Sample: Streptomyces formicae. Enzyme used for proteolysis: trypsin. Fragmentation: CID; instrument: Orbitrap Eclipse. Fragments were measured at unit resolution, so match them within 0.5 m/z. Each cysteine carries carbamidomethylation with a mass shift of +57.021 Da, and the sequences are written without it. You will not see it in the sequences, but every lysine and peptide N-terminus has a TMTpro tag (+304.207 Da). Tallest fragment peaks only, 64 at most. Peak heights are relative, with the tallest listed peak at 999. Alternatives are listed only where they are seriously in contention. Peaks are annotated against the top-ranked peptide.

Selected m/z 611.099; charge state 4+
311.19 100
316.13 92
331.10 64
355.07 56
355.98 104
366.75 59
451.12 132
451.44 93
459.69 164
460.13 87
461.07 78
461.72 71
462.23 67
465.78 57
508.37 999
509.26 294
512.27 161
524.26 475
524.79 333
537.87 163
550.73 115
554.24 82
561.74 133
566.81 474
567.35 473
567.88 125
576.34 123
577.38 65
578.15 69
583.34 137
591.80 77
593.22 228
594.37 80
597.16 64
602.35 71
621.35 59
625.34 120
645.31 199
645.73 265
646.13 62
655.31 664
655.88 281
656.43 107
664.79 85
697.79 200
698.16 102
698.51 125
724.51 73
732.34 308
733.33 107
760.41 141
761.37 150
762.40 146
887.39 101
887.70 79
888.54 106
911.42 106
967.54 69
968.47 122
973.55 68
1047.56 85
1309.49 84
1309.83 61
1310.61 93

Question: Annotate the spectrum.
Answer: 451.12 = y1 | 508.37 = y2 | 621.35 = y3 | 311.19 = y3^2 | 461.72 = y6^2 | 566.81 = y8^2 | 697.79 = y10^2 | 732.34 = b4 | 366.75 = b4^2 | 1047.56 = b6 | 524.26 = b6^2 | 1309.49 = b8 | 655.31 = b8^2 | 760.41 = b10^2 | 911.42 = b13^2 | 967.54 = b14^2 | 509.26 = y2 iso1 | 733.33 = b4 iso1

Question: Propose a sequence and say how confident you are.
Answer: DIQAWEYVPLGPFLGK 0.99

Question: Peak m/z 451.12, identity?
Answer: The peak at m/z 451.12 is assigned to y1, which represents the last residue (K), charge 1+.

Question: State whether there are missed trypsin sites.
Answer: There are none.

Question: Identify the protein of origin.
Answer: fumarylacetoacetase (KY5_4722c, A0A291QD69), residues 251 to 266; the same sequence is also encoded elsewhere (other genes: 1).

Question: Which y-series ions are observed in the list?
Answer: y1, y2, y3, y6, y8 and y10.